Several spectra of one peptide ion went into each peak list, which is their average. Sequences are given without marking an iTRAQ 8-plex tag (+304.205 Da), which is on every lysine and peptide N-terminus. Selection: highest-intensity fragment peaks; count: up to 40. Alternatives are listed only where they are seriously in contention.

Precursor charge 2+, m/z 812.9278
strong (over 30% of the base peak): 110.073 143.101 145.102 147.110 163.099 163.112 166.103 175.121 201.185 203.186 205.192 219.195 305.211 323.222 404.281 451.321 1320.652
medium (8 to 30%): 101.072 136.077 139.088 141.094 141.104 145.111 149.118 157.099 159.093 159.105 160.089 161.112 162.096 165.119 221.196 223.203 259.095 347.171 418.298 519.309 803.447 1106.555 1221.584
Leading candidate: VDTSDEWIVTR, probability 90%
Backbone bonds with an ion: 4 of 10
Order not shown by the fragments: T3-D5, E6-T10
Matched peaks: 175.121 (y1); 803.447 (y6); 1106.555 (y9); 1221.584 (y10); 404.281 (b1); 519.309 (b2); 159.093 (imm. W); 305.211 (whole tag)

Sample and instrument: The specimen is from Escherichia coli. Tandem mass spectra were obtained by HCD.